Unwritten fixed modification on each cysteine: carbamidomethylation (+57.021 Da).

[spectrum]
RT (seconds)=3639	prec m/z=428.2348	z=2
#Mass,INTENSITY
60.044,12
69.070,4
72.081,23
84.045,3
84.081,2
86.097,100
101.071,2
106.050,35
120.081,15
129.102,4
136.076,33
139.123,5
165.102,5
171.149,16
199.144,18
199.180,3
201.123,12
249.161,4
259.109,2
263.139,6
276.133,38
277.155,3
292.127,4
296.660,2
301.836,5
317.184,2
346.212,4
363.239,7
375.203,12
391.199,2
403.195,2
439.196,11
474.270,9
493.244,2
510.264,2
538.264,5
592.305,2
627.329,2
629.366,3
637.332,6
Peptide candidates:
1. VVFQYIS | highly likely, 95%
Molecular formula: C42H62N8O11; Theoretical neutral mass: 854.4538 Da; Cleavages seen: 5 of 6; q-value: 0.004; Protein match: Uncharacterized protein (SMACR_12071, A0A8S8ZY69); Species: Sordaria macrospora; Precursor neutral mass: 854.455 Da
Fragment assignments: [(60.044, "Imm-S"), (72.081, "Imm-V"), (84.045, "Imm-Q-NH3"), (86.097, "Imm-L/I"), (101.071, "Imm-Q"), (106.050, "y1"), (120.081, "Imm-F"), (136.076, "Imm-Y"), (171.149, "a2"), (199.144, "b2"), (201.123, "y2-H2O"), (249.161, "int. YI-CO"), (276.133, "int. FQ"), (277.155, "int. YI"), (292.127, "int. QY"), (346.212, "b3"), (375.203, "int. VFQ"), (439.196, "int. FQY"), (474.270, "b4"), (510.264, "y4"), (538.264, "int. VFQY"), (637.332, "b5")]

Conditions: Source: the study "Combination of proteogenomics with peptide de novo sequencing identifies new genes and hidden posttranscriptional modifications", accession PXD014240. Material from Sordaria macrospora was analysed. Sample details: strain: R19027 (wild type); genotype: wild type; genome: PRJNA391581; material: mycelium; time: 7 days; medium: BMM liquid medium; method: trypsin digestion, pH 8. The peptides result from digestion with trypsin.